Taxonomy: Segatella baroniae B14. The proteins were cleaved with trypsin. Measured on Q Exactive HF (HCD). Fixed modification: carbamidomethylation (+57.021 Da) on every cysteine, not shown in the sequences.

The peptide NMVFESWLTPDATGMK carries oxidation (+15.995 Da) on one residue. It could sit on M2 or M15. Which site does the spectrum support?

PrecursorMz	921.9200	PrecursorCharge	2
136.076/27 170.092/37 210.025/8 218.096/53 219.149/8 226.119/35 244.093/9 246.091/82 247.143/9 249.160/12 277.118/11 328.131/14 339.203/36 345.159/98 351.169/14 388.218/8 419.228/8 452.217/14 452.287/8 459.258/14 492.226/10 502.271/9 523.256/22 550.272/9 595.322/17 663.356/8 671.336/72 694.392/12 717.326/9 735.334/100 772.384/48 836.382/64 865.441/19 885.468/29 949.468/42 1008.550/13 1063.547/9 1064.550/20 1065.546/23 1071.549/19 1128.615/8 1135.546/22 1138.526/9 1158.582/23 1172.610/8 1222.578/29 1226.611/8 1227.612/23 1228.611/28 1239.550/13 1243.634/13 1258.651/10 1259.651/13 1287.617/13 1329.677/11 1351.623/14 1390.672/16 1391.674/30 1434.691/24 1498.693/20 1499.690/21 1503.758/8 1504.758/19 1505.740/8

The answer is M15, corresponding to NMVFESWLTPDATGM(ox)K. b2 at 246.091, b3 at 345.159 and y7 at 735.334 can be matched with the modification on M15, but not with it on M2.

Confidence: secure, 99%
Ion assignments:
218.096 a2
219.149 internal VF-CO
246.091 b2
247.143 internal VF
277.118 y2-NH3
328.131 b3-NH3
345.159 b3
351.169 y3
388.218 y4-CH4SO
452.217 y4
459.258 y5-CH4SO
492.226 b4
523.256 y5
671.336 y7-CH4SO
717.326 y7-H2O
735.334 y7
772.384 y8-CH4SO
836.382 y8
885.468 y9-CH4SO
949.468 y9
1071.549 y10-CH4SO
1135.546 y10
1158.582 y11-CH4SO
1222.578 y11
1287.617 y12-CH4SO
1351.623 y12
1434.691 y13-CH4SO
1498.693 y13
1499.690 y13 iso1
Apparently also in the isolation window: IPQLYYGTEILMNGTK, 2+, precursor 920.98. Ions: b3 339.203, y4 419.228, b4 452.287, y10 1063.547, y11 1226.611